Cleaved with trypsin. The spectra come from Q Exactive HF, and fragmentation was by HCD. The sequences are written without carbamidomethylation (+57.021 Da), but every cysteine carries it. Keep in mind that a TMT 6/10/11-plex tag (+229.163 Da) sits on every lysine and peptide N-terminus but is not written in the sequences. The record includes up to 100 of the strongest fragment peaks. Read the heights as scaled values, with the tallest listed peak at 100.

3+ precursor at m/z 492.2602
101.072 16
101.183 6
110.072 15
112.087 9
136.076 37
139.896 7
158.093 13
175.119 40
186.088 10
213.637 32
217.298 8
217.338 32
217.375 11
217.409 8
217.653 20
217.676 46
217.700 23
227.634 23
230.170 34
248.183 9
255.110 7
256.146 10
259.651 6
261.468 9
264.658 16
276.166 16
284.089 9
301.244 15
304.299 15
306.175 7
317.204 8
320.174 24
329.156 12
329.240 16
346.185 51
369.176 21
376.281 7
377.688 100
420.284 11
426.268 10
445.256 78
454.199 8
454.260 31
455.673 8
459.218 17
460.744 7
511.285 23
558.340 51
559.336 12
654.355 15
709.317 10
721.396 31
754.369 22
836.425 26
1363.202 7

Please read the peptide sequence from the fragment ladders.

Precursor m/z = 492.2602, charge = 3+, neutral mass = 1473.759 Da.

The y series goes from the C-terminus, and its starting value is water plus a proton (19.018):
y1 175.119: +156.101 = R
y3 346.185: +171.066 = possibly G + N (order not shown)
y4 445.256: +99.071 = V
y5 558.340: +113.084 = L/I
y6 721.396: +163.056 = Y
y7 836.425: +115.029 = D
End of the y ladder to MH+: 638.34 = residues left unassigned

b ladder, starting at 1.007 for a proton, read from the N-terminus:
b1 317.204: +316.197 = S with the terminal +229.16
b2 454.260: +137.056 = H
b3 511.285: +57.025 = G
b5 754.369: +243.084 = possibly D + Q, or E + N, or G + W (order not shown)

Between the cleavages of b 511.285 and y 836.425, by the precursor mass: 128.06 = Q

Putting the steps together: SHGQDYLV(171.066 Da)R. This is not a full sequence. L is written for L/I.

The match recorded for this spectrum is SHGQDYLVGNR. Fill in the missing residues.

The gap of 171.066 is GN, calculated 171.064.
Whole peptide: calculated 1473.753 Da, measured 1473.759.

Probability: 0.99
Peak identities:
101.07 → immonium Q
110.07 → immonium H
112.09 → immonium R-NH3
136.08 → immonium Y
158.09 → y1-NH3
175.12 → y1
186.09 → internal GQ
227.63 → b2^2
230.17 → whole tag
256.15 → b3^2
317.20 → b1
320.17 → b4^2
329.16 → y3-NH3
346.19 → y3
369.18 → b5-NH3^2
377.69 → b5^2
426.27 → a2
445.26 → y4
454.26 → b2
459.22 → b6^2
511.29 → b3
558.34 → y5
721.40 → y6
754.37 → b5
836.43 → y7